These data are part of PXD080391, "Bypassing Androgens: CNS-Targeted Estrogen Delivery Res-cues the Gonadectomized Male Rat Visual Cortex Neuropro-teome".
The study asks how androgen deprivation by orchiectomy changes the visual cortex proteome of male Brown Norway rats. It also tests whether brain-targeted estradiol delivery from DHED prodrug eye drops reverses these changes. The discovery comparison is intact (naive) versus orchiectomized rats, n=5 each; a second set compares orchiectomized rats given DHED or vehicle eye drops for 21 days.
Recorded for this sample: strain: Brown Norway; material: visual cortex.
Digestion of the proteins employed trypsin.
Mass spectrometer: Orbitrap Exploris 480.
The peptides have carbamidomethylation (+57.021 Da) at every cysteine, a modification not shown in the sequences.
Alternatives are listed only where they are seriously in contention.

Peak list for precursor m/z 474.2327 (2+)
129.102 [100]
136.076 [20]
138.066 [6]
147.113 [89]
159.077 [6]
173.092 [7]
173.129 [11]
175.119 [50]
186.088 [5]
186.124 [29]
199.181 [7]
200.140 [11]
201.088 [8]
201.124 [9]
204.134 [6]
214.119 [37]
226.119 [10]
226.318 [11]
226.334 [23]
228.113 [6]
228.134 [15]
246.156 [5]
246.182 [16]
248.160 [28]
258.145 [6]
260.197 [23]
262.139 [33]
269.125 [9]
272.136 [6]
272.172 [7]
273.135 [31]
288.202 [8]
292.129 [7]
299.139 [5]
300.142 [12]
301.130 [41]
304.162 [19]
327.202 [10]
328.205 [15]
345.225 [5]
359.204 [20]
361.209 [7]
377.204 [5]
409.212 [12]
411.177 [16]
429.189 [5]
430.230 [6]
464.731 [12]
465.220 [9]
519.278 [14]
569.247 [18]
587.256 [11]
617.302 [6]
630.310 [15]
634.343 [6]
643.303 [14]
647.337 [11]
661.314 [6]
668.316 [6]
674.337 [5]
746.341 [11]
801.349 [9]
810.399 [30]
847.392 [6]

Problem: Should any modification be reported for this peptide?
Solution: None to report.

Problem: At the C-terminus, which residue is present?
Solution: Lysine, K.

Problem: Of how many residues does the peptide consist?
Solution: 8 residues long.

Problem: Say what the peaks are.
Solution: [(147.113, "y1 +K"), (262.139, "y2 +D"), (361.209, "y3 +V"), (519.278, "y5 +GT"), (647.337, "y6 +Q"), (810.399, "y7 +Y"), (301.130, "b2 +HY"), (429.189, "b3 +Q"), (587.256, "b5 +GT"), (801.349, "b7 +VD"), (129.102, "y1-H2O"), (630.310, "y6-NH3"), (411.177, "b3-H2O"), (569.247, "b5-H2O"), (668.316, "b6-H2O"), (273.135, "a2"), (258.145, "int(GTV)"), (136.076, "Y immonium")]

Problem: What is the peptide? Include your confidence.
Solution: HYQGTVDK
How sure: 0.99

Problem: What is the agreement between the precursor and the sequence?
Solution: Calculation gives m/z 474.2327, hence an error of 0.0 ppm.

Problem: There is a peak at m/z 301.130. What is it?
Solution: m/z 301.130, ion b2, the first 2 residues (HY), charge 1+.

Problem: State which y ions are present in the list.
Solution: y1, y2, y3, y5, y6 and y7.